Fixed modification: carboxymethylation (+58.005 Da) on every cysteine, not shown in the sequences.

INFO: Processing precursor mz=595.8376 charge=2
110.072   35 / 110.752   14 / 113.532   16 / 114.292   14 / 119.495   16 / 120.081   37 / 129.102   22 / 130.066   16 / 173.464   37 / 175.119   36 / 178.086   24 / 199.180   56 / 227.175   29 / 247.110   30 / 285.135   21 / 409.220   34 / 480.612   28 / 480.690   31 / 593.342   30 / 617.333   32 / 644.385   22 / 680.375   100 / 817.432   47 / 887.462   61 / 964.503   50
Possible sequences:
* LIFHSTFIGR (very strong, 99%)
PTMs: none
Molecular formula: C57H87N15O13
Precursor mass error: -0.1 ppm
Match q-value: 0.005
Protein match: Nucleolar protein 56 (NOP56, O00567)
Order not shown by the fragments: T6-G9
Annotated peaks:
110.072	H immonium
120.081	F immonium
175.119	y1
199.180	a2
227.175	b2
285.135	int(FH)
409.220	y7^2+
593.342	y5
680.375	y6
817.432	y7
964.503	y8

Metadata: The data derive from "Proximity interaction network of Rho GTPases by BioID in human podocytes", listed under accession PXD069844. In terms of species, the sample is from Homo sapiens. Digestion was done with trypsin. The instrument was Orbitrap Fusion.